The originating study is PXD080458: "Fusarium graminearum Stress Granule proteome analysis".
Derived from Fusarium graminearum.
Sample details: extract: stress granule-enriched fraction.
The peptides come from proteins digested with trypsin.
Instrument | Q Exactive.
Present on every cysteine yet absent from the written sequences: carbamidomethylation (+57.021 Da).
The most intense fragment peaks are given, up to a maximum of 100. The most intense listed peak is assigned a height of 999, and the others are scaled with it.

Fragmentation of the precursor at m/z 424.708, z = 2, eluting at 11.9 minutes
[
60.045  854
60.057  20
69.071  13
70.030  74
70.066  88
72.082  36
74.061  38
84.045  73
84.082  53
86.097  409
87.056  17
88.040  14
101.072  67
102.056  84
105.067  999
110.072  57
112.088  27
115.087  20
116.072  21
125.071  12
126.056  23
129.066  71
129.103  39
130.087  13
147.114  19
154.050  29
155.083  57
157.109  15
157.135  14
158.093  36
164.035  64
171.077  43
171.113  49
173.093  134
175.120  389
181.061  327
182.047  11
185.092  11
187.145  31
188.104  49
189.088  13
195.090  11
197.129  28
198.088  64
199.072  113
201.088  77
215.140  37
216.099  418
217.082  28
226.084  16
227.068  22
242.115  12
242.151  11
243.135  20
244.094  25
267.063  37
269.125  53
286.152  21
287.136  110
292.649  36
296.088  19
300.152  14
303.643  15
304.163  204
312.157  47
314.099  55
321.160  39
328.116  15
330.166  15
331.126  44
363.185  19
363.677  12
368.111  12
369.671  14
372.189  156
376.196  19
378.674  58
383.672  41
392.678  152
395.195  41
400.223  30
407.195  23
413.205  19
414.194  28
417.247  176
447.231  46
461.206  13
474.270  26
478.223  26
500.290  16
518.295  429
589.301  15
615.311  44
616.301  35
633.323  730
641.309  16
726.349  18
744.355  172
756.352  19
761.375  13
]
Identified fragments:
60.045,a1
74.061,T immonium
84.045,E-H2O immonium
86.097,L/I immonium
88.040,D immonium
101.072,Q immonium
102.056,E immonium
112.088,R-NH3 immonium
157.109,y1-H2O
158.093,y1-NH3
175.120,y1
187.145,int. TI-CO
188.104,a2
189.088,int. DT-CO
197.129,int. TI-H2O
198.088,b2-H2O
199.072,b2-NH3
215.140,int. TI
216.099,b2
217.082,int. DT
243.135,int. IE
244.094,int. QD
286.152,y2-H2O
287.136,y2-NH3
304.163,y2
312.157,int. DTI-H2O
314.099,b3-NH3
330.166,int. DTI
331.126,b3
372.189,y6-H2O²⁺
400.223,y3-NH3
417.247,y3
500.290,y4-H2O
518.295,y4
615.311,y5-H2O
616.301,y5-NH3
633.323,y5
744.355,y6-NH3
761.375,y6
Match: SQDTIER
Estimated probability: 99%
Competing matches: none
Modified residues: none
Elemental formula: C33H57N11O15
Explained intensity: 61%
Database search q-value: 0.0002
Species: Gibberella zeae